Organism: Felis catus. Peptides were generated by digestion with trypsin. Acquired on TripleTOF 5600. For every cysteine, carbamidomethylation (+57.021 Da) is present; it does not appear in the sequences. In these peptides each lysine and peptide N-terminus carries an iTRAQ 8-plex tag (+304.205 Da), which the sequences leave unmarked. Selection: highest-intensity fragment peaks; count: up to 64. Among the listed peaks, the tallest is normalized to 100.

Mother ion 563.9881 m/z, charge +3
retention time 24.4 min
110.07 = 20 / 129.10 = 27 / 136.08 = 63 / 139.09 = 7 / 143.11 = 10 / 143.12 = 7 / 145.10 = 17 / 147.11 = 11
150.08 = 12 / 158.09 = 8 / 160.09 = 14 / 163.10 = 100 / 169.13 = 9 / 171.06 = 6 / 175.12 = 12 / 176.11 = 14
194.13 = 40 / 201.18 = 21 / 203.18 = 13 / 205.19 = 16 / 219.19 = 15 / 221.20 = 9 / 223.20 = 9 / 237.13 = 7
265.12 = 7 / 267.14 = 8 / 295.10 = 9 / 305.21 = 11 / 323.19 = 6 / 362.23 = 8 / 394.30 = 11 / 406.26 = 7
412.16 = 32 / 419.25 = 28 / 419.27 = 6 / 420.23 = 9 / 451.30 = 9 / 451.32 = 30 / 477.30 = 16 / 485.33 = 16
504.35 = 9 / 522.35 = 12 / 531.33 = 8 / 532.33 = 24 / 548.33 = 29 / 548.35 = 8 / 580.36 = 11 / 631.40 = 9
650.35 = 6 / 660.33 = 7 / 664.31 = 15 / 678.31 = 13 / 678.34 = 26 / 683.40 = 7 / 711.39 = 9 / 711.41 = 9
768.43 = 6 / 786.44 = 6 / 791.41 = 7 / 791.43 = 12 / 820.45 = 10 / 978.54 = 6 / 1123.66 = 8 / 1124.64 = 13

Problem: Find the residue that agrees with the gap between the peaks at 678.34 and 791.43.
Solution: The spacing comes out at 113.09. That corresponds to leucine or isoleucine (L/I), residue mass 113.08.

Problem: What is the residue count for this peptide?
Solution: 10 amino acid residues.

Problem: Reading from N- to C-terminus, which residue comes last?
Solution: K, that is, lysine.

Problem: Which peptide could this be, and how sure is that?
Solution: DGSNIIYTAK (high, 90%)

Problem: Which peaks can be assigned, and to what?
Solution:
451.32,y1+ +K
420.23,b1+ +D
678.34,b4+ +GSN
791.43,b5+ +I
504.35,y2-H2O+
660.33,b4-H2O+
650.35,a4+
136.08,imm. Y
305.21,cleaved tag

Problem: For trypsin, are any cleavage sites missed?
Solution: The peptide contains none.

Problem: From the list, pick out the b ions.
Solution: b1, b4 and b5.